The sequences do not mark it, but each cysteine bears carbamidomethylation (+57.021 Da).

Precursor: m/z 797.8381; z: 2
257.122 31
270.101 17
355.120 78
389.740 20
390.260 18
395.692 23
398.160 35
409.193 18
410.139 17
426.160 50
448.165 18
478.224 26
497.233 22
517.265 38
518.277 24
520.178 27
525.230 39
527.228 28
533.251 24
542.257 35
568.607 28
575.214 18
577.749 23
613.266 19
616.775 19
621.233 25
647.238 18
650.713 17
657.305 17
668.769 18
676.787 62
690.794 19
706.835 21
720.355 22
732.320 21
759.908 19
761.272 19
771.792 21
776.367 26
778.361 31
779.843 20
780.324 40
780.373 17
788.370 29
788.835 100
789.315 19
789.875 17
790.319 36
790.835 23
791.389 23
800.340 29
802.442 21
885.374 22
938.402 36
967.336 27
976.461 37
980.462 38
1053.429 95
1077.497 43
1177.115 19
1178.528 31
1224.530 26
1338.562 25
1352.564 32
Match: QQDAVDCATQAMEK [75%]
Annotation: y4 478.224, y7 778.361, y8 938.402, y9 1053.429, y9^2+ 527.228, y12 1338.562, b2 257.122, b5 542.257, b3-NH3 355.120, b4-NH3 426.160, b5-NH3 525.230, precursor-H2O^2+ 788.835

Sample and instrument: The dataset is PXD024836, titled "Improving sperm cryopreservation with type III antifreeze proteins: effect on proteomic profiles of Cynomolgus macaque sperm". Experimental condition: organism: Macaca fascicularis; material: sperm. Digest: trypsin. Measurements were performed with timsTOF Pro as the instrument.